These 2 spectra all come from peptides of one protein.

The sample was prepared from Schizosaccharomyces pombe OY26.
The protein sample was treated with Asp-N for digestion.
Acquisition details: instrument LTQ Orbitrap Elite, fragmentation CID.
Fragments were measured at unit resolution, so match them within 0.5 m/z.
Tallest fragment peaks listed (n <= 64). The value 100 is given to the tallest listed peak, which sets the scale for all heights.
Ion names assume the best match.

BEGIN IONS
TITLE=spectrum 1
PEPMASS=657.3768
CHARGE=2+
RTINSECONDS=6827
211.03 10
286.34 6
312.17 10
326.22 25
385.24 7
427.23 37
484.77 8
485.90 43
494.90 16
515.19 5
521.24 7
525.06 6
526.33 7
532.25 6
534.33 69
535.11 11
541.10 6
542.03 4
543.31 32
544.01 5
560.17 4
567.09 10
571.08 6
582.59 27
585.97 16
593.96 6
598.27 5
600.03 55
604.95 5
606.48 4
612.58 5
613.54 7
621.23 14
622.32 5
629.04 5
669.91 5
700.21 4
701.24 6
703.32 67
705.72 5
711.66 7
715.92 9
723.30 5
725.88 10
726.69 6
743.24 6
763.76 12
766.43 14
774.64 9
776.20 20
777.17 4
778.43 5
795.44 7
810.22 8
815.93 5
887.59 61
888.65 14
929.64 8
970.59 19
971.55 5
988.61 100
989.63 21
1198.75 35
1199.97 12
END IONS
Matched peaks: 326.22 y3 +PIP, 427.23 y4 +T, 929.64 y8, 385.24 b4, 532.25 b5 +F, 887.59 b8 +KNI, 988.61 b9 +T, 494.90 b9++, 543.31 b10++ +P, 1198.75 b11 +I, 600.03 b11++, 970.59 b9-H2O, 888.65 b8 iso1, 989.63 b9 iso1
Proposed peptide: [Acetyl]-ATAVFKNITPIP
Certainty: very strong, 99%

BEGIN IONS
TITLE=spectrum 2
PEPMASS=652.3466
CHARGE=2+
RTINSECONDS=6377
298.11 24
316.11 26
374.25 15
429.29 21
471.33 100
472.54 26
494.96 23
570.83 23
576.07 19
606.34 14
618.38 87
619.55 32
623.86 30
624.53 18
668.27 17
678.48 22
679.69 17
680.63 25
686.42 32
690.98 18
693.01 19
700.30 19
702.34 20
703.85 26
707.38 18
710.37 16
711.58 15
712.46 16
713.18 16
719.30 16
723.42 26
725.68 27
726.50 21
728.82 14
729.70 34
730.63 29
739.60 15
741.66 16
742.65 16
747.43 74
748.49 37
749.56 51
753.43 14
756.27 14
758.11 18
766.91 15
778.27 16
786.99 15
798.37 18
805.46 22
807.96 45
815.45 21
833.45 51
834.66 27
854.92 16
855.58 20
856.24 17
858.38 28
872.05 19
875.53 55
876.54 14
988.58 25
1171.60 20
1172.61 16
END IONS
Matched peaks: 374.25 y3 +KLN, 471.33 y4 +P, 618.38 y5 +F, 747.43 y6 +E, 875.53 y7 +Q, 988.58 y8 +L, 494.96 y8++, 316.11 b3 +DSI, 429.29 b4 +L, 686.42 b6 +QE, 833.45 b7 +F, 1171.60 b10 +PKL, 298.11 b3-H2O, 668.27 b6-H2O, 815.45 b7-H2O, 805.46 a7, 619.55 y5 iso1, 748.49 y6 iso1, 876.54 y7 iso1, 1172.61 b10 iso1
Proposed peptide: DSILQEFPKLN
Certainty: very strong, 99%

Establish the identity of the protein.
Probable nucleolar GTP-binding protein 1 (nog1, O94659).

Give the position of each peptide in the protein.
ATAVFKNITPIP (2-13), DSILQEFPKLN (63-73).

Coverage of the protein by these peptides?
Sequence coverage: 23/642 residues, 4%.